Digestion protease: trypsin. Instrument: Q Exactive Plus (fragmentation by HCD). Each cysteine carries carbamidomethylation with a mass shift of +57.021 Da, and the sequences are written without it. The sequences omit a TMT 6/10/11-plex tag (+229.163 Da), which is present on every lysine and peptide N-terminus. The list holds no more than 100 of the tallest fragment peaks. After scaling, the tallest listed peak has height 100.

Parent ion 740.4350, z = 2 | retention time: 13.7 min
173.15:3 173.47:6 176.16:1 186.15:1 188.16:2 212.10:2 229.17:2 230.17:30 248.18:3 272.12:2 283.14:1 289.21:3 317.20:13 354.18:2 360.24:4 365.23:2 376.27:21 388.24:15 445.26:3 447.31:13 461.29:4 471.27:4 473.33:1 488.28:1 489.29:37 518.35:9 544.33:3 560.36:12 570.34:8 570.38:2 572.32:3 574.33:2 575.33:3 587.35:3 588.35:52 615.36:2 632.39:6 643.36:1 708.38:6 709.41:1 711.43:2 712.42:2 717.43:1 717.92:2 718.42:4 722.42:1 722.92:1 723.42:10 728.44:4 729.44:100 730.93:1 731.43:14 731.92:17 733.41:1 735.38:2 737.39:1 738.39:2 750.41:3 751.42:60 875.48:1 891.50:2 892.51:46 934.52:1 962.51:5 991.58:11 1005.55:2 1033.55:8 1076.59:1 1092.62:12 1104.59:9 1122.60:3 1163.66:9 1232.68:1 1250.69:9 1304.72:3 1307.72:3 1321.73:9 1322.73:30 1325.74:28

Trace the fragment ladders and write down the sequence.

Neutral mass 1478.855 Da (precursor m/z 740.4350, 2+).

y ladder as read from the C-terminus, with water plus a proton (19.018) as the base:
y1 376.27: +357.25 = K(+229.16)
y2 447.31: +71.04 = A
y3 518.35: +71.04 = A
y4 632.39: +114.04 = N
y5 729.44: +97.05 = P
y6 892.51: +163.07 = Y
y7 991.58: +99.07 = V
y8 1092.62: +101.04 = T
y9 1163.66: +71.04 = A
The gap from the last y ion to the whole peptide (MH+) is 316.20, which corresponds to S with the terminal +229.16

The b ladder begins at 1.007 (a proton) and is read from the N-terminus:
b1 317.20: +316.19 = S with the terminal +229.16
b2 388.24: +71.04 = A
b3 489.29: +101.05 = T
b4 588.35: +99.06 = V
b5 751.42: +163.07 = Y
b7 962.51: +211.09 = a mass that would fit N + P
b8 1033.55: +71.04 = A
b9 1104.59: +71.04 = A
MH+ less water exceeds the last b ion by 357.26, corresponding to K(+229.16)

Peptide match SATVYPNAAK; calc. mass 1478.850 Da.

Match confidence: 90%
What each peak is: 212.10 is PN internal, 230.17 is whole tag, 283.14 is PNA internal, 289.21 is a1, 317.20 is b1, 354.18 is PNAA internal, 360.24 is a2, 365.23 is y5++, 376.27 is y1, 388.24 is b2, 447.31 is y2, 461.29 is a3, 471.27 is b3-H2O, 489.29 is b3, 518.35 is y3, 560.36 is a4, 570.34 is b4-H2O, 588.35 is b4, 615.36 is y4-NH3, 632.39 is y4, 712.42 is y5-NH3, 723.42 is a5, 729.44 is y5, 731.43 is precursor-H2O++, 731.92 is precursor-NH3++, 733.41 is b5-H2O, 751.42 is b5, 875.48 is y6-NH3, 892.51 is y6, 934.52 is a7, 962.51 is b7, 991.58 is y7, 1005.55 is a8, 1033.55 is b8, 1076.59 is a9, 1092.62 is y8, 1104.59 is b9, 1163.66 is y9